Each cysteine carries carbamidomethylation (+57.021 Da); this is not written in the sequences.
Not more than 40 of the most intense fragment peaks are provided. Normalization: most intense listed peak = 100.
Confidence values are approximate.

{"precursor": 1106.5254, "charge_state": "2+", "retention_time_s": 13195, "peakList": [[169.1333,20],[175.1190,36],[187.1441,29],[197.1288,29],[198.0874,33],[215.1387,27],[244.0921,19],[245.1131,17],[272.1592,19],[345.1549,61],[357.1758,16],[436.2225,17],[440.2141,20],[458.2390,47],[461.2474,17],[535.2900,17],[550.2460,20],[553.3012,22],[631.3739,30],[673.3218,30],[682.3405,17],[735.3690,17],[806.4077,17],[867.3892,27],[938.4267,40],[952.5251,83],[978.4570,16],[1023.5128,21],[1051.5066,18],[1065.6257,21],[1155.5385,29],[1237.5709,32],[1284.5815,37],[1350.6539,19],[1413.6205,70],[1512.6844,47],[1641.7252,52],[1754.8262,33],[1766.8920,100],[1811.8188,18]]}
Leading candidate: TLGEGIEVEESDFAAEVASMK - 0.99
Modifications: none | Formula: C94H150N22O37S | Precursor mass error: +4.9 ppm | Intensity explained: 45% | Backbone bonds with an ion: 13 of 20 | Specificity: one end was not made by the enzyme | Stretches of unproven order: T1-L2, S11-F13, A15-E16, A18-K21
Marked peaks: 187.14 is a2, 197.13 is b2-18, 215.14 is b2, 244.09 is internal-GEG, 272.16 is b3, 357.18 is internal-LGEG, 436.22 is y4, 440.21 is b5-18, 535.29 is y5, 553.30 is b6-18, 682.34 is b7-18, 735.37 is y7, 806.41 is y8, 1155.54 is y11, 1284.58 is y12, 1413.62 is y13, 1512.68 is y14, 1641.73 is y15, 1754.83 is y16, 1811.82 is y17

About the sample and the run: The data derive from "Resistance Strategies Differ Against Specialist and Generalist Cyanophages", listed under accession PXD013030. Recorded for this sample: organism: Synechococcus; treatment: cyanophage infection. The digestion used trypsin. Acquired on Q Exactive with HCD.